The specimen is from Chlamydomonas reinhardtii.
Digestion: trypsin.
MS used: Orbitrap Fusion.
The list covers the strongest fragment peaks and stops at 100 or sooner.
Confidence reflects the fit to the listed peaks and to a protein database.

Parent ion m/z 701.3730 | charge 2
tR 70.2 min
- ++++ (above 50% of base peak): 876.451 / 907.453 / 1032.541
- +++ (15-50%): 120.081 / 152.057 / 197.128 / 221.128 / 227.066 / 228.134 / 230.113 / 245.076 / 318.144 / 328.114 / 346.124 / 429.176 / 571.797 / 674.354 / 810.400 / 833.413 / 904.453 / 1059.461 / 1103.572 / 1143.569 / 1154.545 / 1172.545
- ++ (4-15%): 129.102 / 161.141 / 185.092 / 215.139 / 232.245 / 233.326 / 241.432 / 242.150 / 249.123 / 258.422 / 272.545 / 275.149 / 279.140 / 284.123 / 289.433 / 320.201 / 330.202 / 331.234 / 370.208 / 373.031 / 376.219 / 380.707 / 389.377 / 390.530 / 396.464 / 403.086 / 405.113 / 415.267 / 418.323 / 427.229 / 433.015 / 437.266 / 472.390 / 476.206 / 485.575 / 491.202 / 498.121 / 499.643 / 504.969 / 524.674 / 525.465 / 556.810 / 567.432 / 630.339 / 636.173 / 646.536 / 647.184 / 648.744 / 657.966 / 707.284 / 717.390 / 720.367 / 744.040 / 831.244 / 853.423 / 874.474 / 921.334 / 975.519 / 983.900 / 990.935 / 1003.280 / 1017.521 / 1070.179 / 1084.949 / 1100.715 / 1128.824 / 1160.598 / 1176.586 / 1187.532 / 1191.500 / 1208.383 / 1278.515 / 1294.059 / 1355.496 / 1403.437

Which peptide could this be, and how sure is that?
AAVQGVTTPMDIAK
How sure: near certain

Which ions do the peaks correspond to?
y1-H2O (129.10), b3 (242.15), y3 (331.23), b4 (370.21), b5 (427.23), y11-H2O 2+ (571.80), y12 2+ (630.34), y6 (674.35), y8 (876.45), y9 (975.52), y10 (1032.54), y11-NH3 (1143.57), y11 (1160.60)

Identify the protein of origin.
threonine--tRNA ligase (CHLRE_06g273300v5, A0A2K3DNH7), residues 57 to 70.

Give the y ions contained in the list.
y3, y6, y8, y9, y10, y11 and y12.